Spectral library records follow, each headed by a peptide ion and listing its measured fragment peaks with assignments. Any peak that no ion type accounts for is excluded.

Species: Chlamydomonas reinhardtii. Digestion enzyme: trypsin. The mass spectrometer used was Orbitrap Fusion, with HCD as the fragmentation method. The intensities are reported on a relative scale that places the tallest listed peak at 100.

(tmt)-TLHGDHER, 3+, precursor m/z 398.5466
- 110.071[100] "H immonium"
- 112.086[11] "R-NH3 immonium"
- 158.093[20] "y1-NH3"
- 175.119[69] "y1"
- 221.115[9] "y3++"
- 230.171[40] "tag ion"
- 253.093[6] "int. DH"
- 303.224[10] "a1"
- 304.162[9] "y2"
- 310.113[8] "int. HGD"
- 331.219[35] "b1"
- 375.667[5] "y6++"
- 416.306[13] "a2"
- 441.219[26] "y3"
- 444.303[47] "b2"
- 556.247[9] "y4"
- 613.271[28] "y5"
- 753.411[9] "b5"
Reliability: 99%

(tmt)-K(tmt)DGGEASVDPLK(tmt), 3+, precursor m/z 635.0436
- 230.171[8] "tag ion"
- 293.711[8] "y3++"
- 351.227[3] "y4++"
- 351.732[19] "b2++"
- 376.276[17] "y1"
- 380.244[1] "b3++"
- 408.752[2] "b4++"
- 473.275[16] "b5++"
- 489.361[7] "y2"
- 508.794[13] "b6++"
- 543.306[8] "b7-H2O++"
- 552.310[30] "b7++"
- 568.407[1] "y3-H2O"
- 586.414[84] "y3"
- 592.840[5] "b8-H2O++"
- 601.845[13] "b8++"
- 629.041[10] "precursor-H2O+++"
- 650.354[3] "b9-H2O++"
- 659.358[100] "b9++"
- 701.442[17] "y4"
- 707.886[3] "b10++"
- 764.428[2] "b11++"
- 800.511[4] "y5"
- 887.540[4] "y6"
- 945.548[2] "b5"
- 958.581[3] "y7"
- 1016.588[2] "b6"
- 1103.611[2] "b7"
- 1201.666[2] "y10"
- 1202.679[2] "b8"
Reliability: 99%

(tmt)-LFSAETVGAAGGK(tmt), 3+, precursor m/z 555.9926
- 102.055[4] "E immonium"
- 120.081[3] "F immonium"
- 157.097[3] "int. VG"
- 230.171[15] "tag ion"
- 258.145[3] "int. TVG"
- 343.255[8] "b1"
- 376.276[19] "y1"
- 433.298[26] "y2"
- 490.320[100] "b2"
- 559.348[3] "b3-H2O"
- 561.357[42] "y4"
- 577.354[10] "b3"
- 632.395[12] "y5"
- 648.394[21] "b4"
- 689.416[37] "y6"
- 749.442[3] "a5"
- 777.436[44] "b5"
- 860.472[36] "b6-H2O"
- 878.485[52] "b6"
- 977.548[6] "b7"
- 1034.572[10] "b8"
Reliability: 99%

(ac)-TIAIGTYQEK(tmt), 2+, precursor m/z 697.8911
- 136.076[6] "Y immonium"
- 230.171[69] "tag ion"
- 239.139[64] "b2-H2O"
- 257.149[42] "b2"
- 328.187[79] "b3"
- 376.276[44] "y1"
- 441.273[13] "b4"
- 487.308[5] "y2-H2O"
- 505.320[30] "y2"
- 615.372[6] "y3-H2O"
- 616.358[8] "y3-NH3"
- 633.378[40] "y3"
- 796.440[26] "y4"
- 880.471[9] "y5-NH3"
- 897.492[22] "y5"
- 936.495[20] "y6-H2O"
- 954.511[100] "y6"
- 1067.597[17] "y7"
- 1138.622[5] "y8"
Reliability: 99%